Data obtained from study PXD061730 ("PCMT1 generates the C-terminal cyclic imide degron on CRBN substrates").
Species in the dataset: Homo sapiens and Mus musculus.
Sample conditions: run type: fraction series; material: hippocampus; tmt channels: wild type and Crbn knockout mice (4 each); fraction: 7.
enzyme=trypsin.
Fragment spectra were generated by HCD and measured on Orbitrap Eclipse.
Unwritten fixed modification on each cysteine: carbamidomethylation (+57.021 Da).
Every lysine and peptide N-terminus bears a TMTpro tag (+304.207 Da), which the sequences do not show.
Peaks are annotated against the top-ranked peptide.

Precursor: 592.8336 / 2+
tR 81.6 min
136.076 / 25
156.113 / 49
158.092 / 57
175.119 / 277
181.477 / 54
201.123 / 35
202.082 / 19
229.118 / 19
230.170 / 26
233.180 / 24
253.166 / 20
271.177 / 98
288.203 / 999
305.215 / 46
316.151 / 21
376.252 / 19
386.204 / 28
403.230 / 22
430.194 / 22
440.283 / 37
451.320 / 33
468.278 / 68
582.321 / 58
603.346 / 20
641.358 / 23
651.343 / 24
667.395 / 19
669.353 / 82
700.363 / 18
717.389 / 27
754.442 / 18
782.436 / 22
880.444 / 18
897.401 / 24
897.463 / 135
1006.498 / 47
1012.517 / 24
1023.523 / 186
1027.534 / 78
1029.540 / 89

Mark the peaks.
  288.20 y2
  175.12 y1
  897.46 b5
  271.18 y2-NH3
  669.35 b3
  468.28 b1
  582.32 b2
  158.09 y1-NH3
  305.22 tag ion
  440.28 a1
  201.12 SL internal
  386.20 y3-NH3
  717.39 y6
  136.08 imm Y
  651.34 b3-H2O
  641.36 a3
  782.44 b4
  430.19 NSLD internal
  403.23 y3
  316.15 SLD internal
  603.35 y5
  202.08 NS internal
  229.12 LD internal
  700.36 y6-NH3
  880.44 b5-NH3
  754.44 a4

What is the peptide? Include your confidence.
YNSLDLR
Estimated probability: 0.99